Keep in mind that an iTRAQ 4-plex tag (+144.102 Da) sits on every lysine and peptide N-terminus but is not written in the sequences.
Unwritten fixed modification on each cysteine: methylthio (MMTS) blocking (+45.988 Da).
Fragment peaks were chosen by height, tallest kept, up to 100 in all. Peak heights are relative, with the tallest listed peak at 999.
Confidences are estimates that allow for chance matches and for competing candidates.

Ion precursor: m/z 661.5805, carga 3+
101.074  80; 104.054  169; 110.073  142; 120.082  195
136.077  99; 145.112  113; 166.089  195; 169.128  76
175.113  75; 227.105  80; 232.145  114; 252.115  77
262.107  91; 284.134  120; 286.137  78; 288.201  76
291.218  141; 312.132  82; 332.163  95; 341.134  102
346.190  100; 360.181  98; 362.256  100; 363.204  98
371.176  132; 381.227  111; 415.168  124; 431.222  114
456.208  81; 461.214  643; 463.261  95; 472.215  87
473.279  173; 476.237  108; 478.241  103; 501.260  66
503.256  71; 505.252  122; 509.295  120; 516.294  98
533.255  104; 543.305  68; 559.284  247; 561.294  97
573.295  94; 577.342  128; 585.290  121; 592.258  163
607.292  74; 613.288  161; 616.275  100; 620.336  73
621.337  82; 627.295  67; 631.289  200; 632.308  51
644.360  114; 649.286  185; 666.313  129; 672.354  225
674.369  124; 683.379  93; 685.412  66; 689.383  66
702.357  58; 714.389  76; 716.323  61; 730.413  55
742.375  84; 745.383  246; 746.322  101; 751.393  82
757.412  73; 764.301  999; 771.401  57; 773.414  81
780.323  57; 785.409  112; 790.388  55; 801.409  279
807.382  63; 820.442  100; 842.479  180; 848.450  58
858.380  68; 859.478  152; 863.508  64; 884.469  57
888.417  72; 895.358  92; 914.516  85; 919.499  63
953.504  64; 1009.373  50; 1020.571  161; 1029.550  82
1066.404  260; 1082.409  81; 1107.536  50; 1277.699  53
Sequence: SGGDMGDMGGGMGGMGGM[+15.9949]GGF [outside chance]; else SGGDMGDMGGGM[+15.9949]GGMGGMGGF [outside chance]; else SGGDMGDMGGGMGGM[+15.9949]GGMGGF [outside chance]; else SGGDMGDM[+15.9949]GGGMGGMGGMGGF [outside chance]
The fragments leave the site open.
Source protein: Chaperonin GroEL (groEL, B5EN19) | Position in protein: 531-551 | Observed mass: 1981.720 Da
Identified fragments (first sequence): y_1+ at 166.089, b_1+ at 232.145, b_3+ at 346.190, b_4+ at 461.214, b_5+ at 592.258, b_6+ at 649.286, b_7+ at 764.301, b_8+ at 895.358, b_10+ at 1009.373, b_11+ at 1066.404, M immonium at 104.054, F immonium at 120.082, intact tag at 145.112

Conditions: The sample was prepared from Acidithiobacillus ferrooxidans ATCC 53993. Recorded for this sample: strain: ATCC 53993; material: cells; itraq mix: control (114), adapted to 100 mM CdSO4 (115), 60 min shock in 75 mM CdSO4 (116). Proteins were digested with trypsin. Measurements were performed with TripleTOF 5600 as the instrument.